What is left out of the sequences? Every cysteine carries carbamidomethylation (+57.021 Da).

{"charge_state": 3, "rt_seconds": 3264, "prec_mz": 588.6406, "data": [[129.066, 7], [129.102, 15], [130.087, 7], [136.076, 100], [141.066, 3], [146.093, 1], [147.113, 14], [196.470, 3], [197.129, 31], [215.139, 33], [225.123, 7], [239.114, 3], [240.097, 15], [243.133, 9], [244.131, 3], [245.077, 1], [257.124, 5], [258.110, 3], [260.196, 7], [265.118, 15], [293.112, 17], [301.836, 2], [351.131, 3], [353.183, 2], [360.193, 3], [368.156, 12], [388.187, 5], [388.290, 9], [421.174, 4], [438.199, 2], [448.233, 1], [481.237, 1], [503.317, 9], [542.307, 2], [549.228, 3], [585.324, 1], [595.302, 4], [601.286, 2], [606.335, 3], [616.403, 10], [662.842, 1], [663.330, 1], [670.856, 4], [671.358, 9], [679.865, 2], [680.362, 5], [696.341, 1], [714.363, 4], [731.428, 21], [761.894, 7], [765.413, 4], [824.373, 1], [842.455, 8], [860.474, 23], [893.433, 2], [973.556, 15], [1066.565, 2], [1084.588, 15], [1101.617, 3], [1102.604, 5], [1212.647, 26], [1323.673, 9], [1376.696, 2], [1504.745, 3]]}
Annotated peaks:
- 136.076: immonium Y
- 215.139: a2
- 1212.647: y10-NH3
- 860.474: y7
- 731.428: y6
- 293.112: int. YE
- 1084.588: y9-NH3
- 129.102: y1-H2O
- 240.097: int. EQ-H2O
- 265.118: int. YE-CO
- 973.556: y8
- 147.113: y1
- 616.403: y5
- 243.133: b2
- 503.317: y4
- 388.290: y3
- 671.358: y11-NH3^2+
- 842.455: y7-H2O
- 225.123: b2-H2O
- 130.087: y1-NH3
- 260.196: y2
- 388.187: b3-H2O
- 257.124: int. QQ
- 421.174: int. YEQ
- 670.856: y11-H2O^2+
- 244.131: int. DK
- 606.335: y10-H2O^2+
- 258.110: int. EQ
- 1101.617: y9
- 549.228: int. YEQQ
- 679.865: y11^2+
- 542.307: y9-H2O^2+
- 245.077: int. ED
Hits: {"ELYEQQLEDLDKIK": 0.99}
Mods: none
Theoretical neutral mass: 1762.8989 Da
Precursor mass error: +0.6 ppm
Share of listed intensity explained: 76%
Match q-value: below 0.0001
Organism: Sordaria macrospora
Neutral mass: 1762.900 Da
Stretches of unproven order: E1-L2, E4-Q5

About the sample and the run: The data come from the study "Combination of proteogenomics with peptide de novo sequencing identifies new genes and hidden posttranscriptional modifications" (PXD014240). The sample material stems from Sordaria macrospora. Conditions of this sample: strain: R19027 (wild type); genotype: wild type; genome: PRJNA391581; material: mycelium; time: 7 days; medium: BMM liquid medium; method: trypsin digestion, pH 8. The proteins were cleaved with trypsin.